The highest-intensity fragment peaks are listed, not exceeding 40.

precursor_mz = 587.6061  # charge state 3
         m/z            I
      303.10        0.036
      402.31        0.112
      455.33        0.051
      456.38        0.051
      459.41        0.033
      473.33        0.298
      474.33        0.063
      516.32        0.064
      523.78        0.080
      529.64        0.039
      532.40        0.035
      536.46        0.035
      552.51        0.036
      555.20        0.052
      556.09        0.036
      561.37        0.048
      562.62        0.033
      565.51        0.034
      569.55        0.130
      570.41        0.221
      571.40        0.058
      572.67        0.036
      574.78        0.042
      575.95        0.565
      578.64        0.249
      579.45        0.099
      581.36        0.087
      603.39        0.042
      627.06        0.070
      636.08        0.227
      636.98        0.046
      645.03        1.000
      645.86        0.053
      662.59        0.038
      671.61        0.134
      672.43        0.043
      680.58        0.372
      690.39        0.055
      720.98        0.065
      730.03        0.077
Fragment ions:
459.41: y4
516.32: y5
603.39: y6
690.39: y7
532.40: y11^2
645.03: y13^2
680.58: y14^2
730.03: y15^2
402.31: b4
473.33: b5
570.41: b6
636.08: y13-H2O^2
671.61: y14-H2O^2
474.33: b5 iso1
571.40: b6 iso1
Top hit: SSQVAPQDNGSSSGPTNK
Probability correct: 99%
Modifications: none | Elemental formula: C69H113N23O31 | Precursor error: -0.5 ppm | Cleavages seen: 9 of 17 | Species: Magallana gigas | Order taken from the database: S1-Q3, D8-S11, P15-K18

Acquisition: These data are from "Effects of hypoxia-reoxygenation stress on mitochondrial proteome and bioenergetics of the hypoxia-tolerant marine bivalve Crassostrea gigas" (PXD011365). Species of origin: Magallana gigas. Experimental condition: material: gill mitochondria; extract: phosphoprotein-enriched mitochondrial proteins. The enzyme used for digestion was trypsin. Fragment masses are of low resolution, good to about 0.5 m/z.